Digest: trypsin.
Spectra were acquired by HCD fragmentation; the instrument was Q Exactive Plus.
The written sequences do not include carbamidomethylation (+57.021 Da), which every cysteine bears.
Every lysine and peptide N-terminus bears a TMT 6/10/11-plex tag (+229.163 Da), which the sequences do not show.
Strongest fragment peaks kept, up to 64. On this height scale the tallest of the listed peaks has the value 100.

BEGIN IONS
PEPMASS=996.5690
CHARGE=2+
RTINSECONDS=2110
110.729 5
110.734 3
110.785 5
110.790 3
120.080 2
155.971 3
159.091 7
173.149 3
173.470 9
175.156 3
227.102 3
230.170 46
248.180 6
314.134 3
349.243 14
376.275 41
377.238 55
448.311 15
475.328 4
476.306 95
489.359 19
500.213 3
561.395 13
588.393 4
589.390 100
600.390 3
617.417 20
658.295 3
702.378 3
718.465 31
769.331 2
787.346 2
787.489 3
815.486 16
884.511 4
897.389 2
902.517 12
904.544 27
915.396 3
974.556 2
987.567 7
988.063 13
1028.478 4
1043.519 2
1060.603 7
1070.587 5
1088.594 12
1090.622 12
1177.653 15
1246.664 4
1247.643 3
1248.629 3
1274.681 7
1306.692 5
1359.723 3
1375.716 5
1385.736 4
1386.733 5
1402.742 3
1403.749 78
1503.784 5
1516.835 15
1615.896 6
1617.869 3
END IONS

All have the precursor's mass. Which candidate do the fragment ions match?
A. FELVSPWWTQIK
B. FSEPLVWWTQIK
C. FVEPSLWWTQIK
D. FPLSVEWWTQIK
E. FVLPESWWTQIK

Best fit: E

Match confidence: almost certain
Fragment ions: 376.275 [y1], 489.359 [y2], 617.417 [y3], 718.465 [y4], 904.544 [y5], 1090.622 [y6], 1177.653 [y7], 1306.692 [y8], 1403.749 [y9], 702.378 [y9 2+], 1516.835 [y10], 1615.896 [y11], 377.238 [b1], 476.306 [b2], 589.390 [b3], 815.486 [b5], 902.517 [b6], 1088.594 [b7], 1274.681 [b8], 1375.716 [b9], 1503.784 [b10], 600.390 [y3-NH3], 1385.736 [y9-H2O], 1386.733 [y9-NH3], 884.511 [b6-H2O], 1070.587 [b7-H2O], 349.243 [a1], 448.311 [a2], 561.395 [a3], 787.489 [a5], 1060.603 [a7], 987.567 [prec-H2O 2+], 988.063 [prec-NH3 2+], 227.102 [int PE], 314.134 [int PES], 500.213 [int PESW], 120.080 [F immonium], 159.091 [W immonium], 230.170 [tag ion]